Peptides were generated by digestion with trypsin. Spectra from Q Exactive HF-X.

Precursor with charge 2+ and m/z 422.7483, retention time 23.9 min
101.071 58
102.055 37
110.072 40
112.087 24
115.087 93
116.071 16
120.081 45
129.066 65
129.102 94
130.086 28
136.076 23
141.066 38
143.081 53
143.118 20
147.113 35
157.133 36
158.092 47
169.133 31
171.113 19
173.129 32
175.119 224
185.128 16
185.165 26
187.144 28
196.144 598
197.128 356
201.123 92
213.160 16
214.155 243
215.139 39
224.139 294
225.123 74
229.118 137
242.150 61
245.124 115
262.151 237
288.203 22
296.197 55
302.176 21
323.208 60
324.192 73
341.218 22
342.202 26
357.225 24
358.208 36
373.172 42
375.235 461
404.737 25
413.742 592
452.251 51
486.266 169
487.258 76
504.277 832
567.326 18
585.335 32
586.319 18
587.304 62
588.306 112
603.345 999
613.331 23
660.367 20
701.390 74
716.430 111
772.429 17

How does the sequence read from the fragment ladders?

Charge 2+ and m/z 422.7483 put the neutral mass of the precursor at 843.482 Da.

In the y series, reading runs from the C-terminus and begins at water plus a proton (19.018):
y1 175.119: +156.101 = R
y2 262.151: +87.032 = S
y3 375.235: +113.084 = L/I
y4 504.277: +129.042 = E
y5 603.345: +99.068 = V
y6 716.430: +113.085 = L/I
Subtract the last y ion from the whole peptide (MH+): 128.06 = Q

b ladder, read from the N-terminal end, beginning with a proton (1.007):
b2 242.150: +241.143 = tentatively L/I + Q, order unknown
b3 341.218: +99.068 = V

The matching peptide is QLVEISR; 843.481 Da is its calculated mass. These steps cannot tell L from I.

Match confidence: very high, 99%
Fragment assignments: 175.119 y1, 262.151 y2, 375.235 y3, 504.277 y4, 603.345 y5, 302.176 y5(2+), 716.430 y6, 242.150 b2, 341.218 b3, 158.092 y1-17, 245.124 y2-17, 357.225 y3-18, 358.208 y3-17, 486.266 y4-18, 585.335 y5-18, 586.319 y5-17, 224.139 b2-18, 225.123 b2-17, 323.208 b3-18, 324.192 b3-17, 452.251 b4-18, 101.071 a1, 214.155 a2, 413.742 parent-18(2+), 173.129 internal-IS-28, 185.165 internal-LV-28, 201.123 internal-IS, 213.160 internal-LV, 229.118 internal-VE, 342.202 internal-LVE, 102.055 imm. E, 112.087 imm. R-17